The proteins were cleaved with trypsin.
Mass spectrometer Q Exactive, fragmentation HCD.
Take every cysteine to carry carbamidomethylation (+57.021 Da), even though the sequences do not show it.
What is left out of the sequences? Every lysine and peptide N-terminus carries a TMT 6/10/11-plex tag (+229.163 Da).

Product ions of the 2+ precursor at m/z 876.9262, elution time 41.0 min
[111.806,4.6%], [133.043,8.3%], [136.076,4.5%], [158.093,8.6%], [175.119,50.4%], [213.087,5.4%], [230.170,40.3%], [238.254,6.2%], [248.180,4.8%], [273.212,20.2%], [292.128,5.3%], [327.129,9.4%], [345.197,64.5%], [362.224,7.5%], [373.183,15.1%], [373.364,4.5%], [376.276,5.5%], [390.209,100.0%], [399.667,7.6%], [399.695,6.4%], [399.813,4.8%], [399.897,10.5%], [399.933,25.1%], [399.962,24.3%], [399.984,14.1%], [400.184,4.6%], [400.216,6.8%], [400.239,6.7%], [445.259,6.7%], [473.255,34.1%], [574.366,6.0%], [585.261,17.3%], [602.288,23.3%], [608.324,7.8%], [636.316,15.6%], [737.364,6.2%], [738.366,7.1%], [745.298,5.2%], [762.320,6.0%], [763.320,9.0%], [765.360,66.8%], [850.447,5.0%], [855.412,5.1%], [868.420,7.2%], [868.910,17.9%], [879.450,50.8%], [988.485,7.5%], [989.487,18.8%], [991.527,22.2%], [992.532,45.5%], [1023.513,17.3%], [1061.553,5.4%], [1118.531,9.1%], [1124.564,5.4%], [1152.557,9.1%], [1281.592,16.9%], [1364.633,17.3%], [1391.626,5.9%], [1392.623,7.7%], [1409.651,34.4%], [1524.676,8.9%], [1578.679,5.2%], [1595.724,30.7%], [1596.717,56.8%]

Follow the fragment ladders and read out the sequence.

The precursor ion (m/z 876.9262, charge 2+) has a neutral mass of 1751.838 Da.

We read the y series from the C-terminus, starting from water plus a proton (19.018):
y1 175.119: +156.101 = R
y3 390.209: +215.090 = maybe N + T, or Q + S; order not shown
y5 602.288: +212.079 = maybe D + P; order not shown
y6 762.320: +160.032 = C(+57.02)
y8 988.485: +226.165 = possibly L/I + L/I
Last y ion to whole peptide (MH+): 764.36 = a stretch of undetermined residues

The b-ion series, read from the N-terminus, with a start of 1.007 (one proton):
b1 345.197: +344.190 = D with the terminal +229.16
b2 473.255: +128.058 = Q
b3 636.316: +163.061 = Y
b4 765.360: +129.044 = E
b6 991.527: +226.167 = possibly L/I + L/I

That gives DQYE{226.167}C{212.079}{215.090}R; these steps do not settle the rest.

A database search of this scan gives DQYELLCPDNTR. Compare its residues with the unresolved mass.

226.167: LL, 226.168 by calculation
212.079: PD, 212.080 by calculation
215.090: NT, 215.091 by calculation
Its calculated mass is 1751.835 Da, and the precursor gives 1751.838.

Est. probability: 0.99
Labelled peaks: C(cam) immonium (133.043), Y immonium (136.076), y1-NH3 (158.093), y1 (175.119), int PD (213.087), intact tag (230.170), int QY (292.128), int PDN (327.129), b1 (345.197), y3-NH3 (373.183), y3 (390.209), a2 (445.259), b2 (473.255), y5-NH3 (585.261), y5 (602.288), a3 (608.324), b3 (636.316), a4 (737.364), y6-NH3 (745.298), y6 (762.320), b4 (765.360), y8 (988.485), b6 (991.527), y11-NH3 (1391.626), y11-NH3 13C (1392.623)